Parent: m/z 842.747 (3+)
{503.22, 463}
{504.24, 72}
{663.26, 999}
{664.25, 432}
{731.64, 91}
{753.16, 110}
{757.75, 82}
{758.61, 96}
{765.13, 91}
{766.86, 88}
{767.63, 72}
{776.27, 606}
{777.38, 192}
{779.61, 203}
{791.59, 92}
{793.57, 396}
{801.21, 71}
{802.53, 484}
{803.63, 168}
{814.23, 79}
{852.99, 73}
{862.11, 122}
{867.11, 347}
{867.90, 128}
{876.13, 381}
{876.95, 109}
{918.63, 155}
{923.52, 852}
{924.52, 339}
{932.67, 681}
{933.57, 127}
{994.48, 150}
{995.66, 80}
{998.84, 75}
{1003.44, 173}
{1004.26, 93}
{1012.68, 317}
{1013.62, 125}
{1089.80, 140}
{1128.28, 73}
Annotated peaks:
m/z 503.22: y5
m/z 663.26: y6
m/z 776.27: y7
m/z 923.52: y8
m/z 994.48: y9
m/z 731.64: b14^2+
m/z 766.86: b15^2+
m/z 802.53: b16^2+
m/z 876.13: b17^2+
m/z 1012.68: b19^2+
m/z 1089.80: b21^2+
m/z 998.84: y19-18^2+
m/z 801.21: b8-18
m/z 793.57: b16-18^2+
m/z 867.11: b17-18^2+
m/z 1003.44: b19-18^2+
m/z 757.75: y22^3+ or b15-18^2+
m/z 932.67: b18^2+ or b9
m/z 504.24: y5 13C
m/z 664.25: y6 13C
m/z 777.38: y7 13C
m/z 924.52: y8 13C
m/z 995.66: y9 13C
Possible identities:
1. [+27.9949]-EVGTPHGIILDSVDAAFIC[+57.0215]PGSSR (confidence 35%)

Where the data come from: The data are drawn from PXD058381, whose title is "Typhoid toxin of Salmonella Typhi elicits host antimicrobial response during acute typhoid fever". organism=Homo sapiens. Experimental condition: material: blood plasma, immunodepleted of 14 abundant proteins. Digested with trypsin. Fragmentation: CID; instrument: LTQ Orbitrap Elite. Fragment masses are of low resolution, good to about 0.5 m/z.